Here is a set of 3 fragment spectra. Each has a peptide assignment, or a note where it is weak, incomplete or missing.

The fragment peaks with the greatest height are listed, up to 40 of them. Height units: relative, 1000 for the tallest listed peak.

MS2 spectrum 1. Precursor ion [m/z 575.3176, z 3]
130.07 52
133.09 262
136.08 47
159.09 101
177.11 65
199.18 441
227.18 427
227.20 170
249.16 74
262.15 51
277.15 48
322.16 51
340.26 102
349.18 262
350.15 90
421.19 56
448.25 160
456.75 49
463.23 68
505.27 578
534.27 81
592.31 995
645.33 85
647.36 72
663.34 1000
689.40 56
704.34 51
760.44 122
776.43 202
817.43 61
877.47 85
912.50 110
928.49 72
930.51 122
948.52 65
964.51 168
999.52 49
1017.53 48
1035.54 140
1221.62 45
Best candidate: LLIYWASTLASGVSSR, probability 75%
Ions assigned:
imm. Y 136.08
imm. W 159.09
a2 199.18
b2 227.18
int(IY-CO) 249.16
y2 262.15
int(IY) 277.15
int(YW-CO) 322.16
b3 340.26
y3 349.18
int(YW) 350.15
int(YWA) 421.19
y4 448.25
int(IYW) 463.23
y5 505.27
int(IYWA) 534.27
y6 592.31
y7-H2O 645.33
y7 663.34
b5 689.40
b6 760.44
y8 776.43
y9 877.47
b8-H2O 930.51
b8 948.52
y10 964.51
y11-H2O 1017.53
y11 1035.54
y12 1221.62

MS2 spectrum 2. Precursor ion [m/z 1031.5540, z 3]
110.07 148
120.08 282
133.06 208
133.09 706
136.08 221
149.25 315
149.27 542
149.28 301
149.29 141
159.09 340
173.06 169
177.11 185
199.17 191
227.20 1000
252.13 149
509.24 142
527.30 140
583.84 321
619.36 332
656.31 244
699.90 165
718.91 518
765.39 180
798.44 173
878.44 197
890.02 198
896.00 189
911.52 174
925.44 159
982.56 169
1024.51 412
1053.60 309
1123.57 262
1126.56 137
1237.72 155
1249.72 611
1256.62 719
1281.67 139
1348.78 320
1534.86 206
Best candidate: LGLAEQSVLAALAQAVSLTPPGQEFPTAVVD, probability 60%
Ions assigned:
imm. F 120.08
b8 798.44
b9 911.52
b10 982.56
b11 1053.60
b13 1237.72
y12 1256.62

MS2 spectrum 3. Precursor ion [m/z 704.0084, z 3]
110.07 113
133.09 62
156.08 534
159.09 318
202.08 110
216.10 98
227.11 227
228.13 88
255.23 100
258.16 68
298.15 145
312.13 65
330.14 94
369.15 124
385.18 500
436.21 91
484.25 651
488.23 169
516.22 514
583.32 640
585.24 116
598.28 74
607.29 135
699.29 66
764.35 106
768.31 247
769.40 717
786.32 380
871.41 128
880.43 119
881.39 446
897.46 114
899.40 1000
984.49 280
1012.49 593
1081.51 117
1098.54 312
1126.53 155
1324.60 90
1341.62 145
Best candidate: HSPMVASSTLDIVM[Oxidation]ANKDR + a sodium ion in place of a proton (+21.982 Da) (site open), probability 30%
Ions assigned:
imm. H 110.07
y2 312.13
y7++ 436.21
y7 871.41
y8 984.49
y9-H2O 1081.51
b11 1126.53

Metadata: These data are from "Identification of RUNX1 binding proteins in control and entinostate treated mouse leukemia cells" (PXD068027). Sample source (organism): Mus musculus. The study asks which proteins bind the transcription factor RUNX1 in mouse leukemia cells and whether the interactions depend on HDAC1. Mouse CM+ (Cbfb-MYH11) leukemia cells were treated with the HDAC inhibitor entinostat or DMSO for 24 h, and nuclear lysates were immunoprecipitated with anti-RUNX1 antibody for label-free proteomics (four control and five treated replicates). Sample details: strain: CM+ leukemia cells (Cbfb+/56M, Mx1-Cre+), mixed C57BL/6;129S background; material: leukemia cells, nuclear lysate; health: acute myeloid leukemia; treatment: entinostat; time: 24 h; extract: anti-RUNX1 immunoprecipitation. The digesting enzyme was trypsin. Instrument = Orbitrap Fusion Lumos; fragmentation = HCD.